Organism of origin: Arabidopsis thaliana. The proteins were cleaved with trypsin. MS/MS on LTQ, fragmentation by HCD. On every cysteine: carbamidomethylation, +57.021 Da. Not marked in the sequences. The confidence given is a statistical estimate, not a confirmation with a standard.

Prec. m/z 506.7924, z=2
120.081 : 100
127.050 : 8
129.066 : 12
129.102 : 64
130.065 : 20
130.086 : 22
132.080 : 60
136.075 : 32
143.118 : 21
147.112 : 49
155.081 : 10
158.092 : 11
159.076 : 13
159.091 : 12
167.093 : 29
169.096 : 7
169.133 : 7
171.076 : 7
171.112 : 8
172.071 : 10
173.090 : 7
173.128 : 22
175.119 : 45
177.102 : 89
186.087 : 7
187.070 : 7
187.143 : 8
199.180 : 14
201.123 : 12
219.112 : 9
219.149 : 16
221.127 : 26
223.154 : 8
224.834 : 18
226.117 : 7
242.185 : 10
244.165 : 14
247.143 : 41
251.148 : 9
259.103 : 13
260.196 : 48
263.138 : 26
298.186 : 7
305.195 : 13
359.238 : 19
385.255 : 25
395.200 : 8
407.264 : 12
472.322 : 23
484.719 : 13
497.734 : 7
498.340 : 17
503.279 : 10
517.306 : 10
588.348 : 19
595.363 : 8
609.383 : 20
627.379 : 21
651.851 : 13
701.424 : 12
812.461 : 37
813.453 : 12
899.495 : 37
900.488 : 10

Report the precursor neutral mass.
Using (m/z − 1.00728) × 2, the mass is 1011.570 Da.

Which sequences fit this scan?
LSGQELPIR
P(correct): 0.99

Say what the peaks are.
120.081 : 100 [none]
127.050 : 8 [none]
129.066 : 12 [none]
129.102 : 64 [none]
130.065 : 20 [none]
130.086 : 22 [none]
132.080 : 60 [none]
136.075 : 32 [none]
143.118 : 21 [none]
147.112 : 49 [none]
155.081 : 10 [none]
158.092 : 11 [y1-NH3]
159.076 : 13 [none]
159.091 : 12 [none]
167.093 : 29 [none]
169.096 : 7 [none]
169.133 : 7 [none]
171.076 : 7 [none]
171.112 : 8 [none]
172.071 : 10 [none]
173.090 : 7 [none]
173.128 : 22 [a2]
175.119 : 45 [y1]
177.102 : 89 [none]
186.087 : 7 [none]
187.070 : 7 [none]
187.143 : 8 [none]
199.180 : 14 [none]
201.123 : 12 [b2]
219.112 : 9 [none]
219.149 : 16 [none]
221.127 : 26 [none]
223.154 : 8 [none]
224.834 : 18 [none]
226.117 : 7 [none]
242.185 : 10 [none]
244.165 : 14 [none]
247.143 : 41 [none]
251.148 : 9 [none]
259.103 : 13 [none]
260.196 : 48 [none]
263.138 : 26 [none]
298.186 : 7 [none]
305.195 : 13 [none]
359.238 : 19 [none]
385.255 : 25 [y3]
395.200 : 8 [none]
407.264 : 12 [none]
472.322 : 23 [none]
484.719 : 13 [none]
497.734 : 7 [none]
498.340 : 17 [y4]
503.279 : 10 [none]
517.306 : 10 [none]
588.348 : 19 [none]
595.363 : 8 [none]
609.383 : 20 [none]
627.379 : 21 [y5]
651.851 : 13 [none]
701.424 : 12 [none]
812.461 : 37 [y7]
813.453 : 12 [none]
899.495 : 37 [y8]
900.488 : 10 [none]

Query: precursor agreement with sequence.
Compared with the calculated m/z (506.7929), the error amounts to -1.0 ppm.

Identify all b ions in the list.
b2.

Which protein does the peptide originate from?
ATP-citrate synthase alpha chain protein 2 (ACLA-2, O22718), residues 22 to 30 (other genes whose proteins hold it: 2).

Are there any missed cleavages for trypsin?
Count: 0.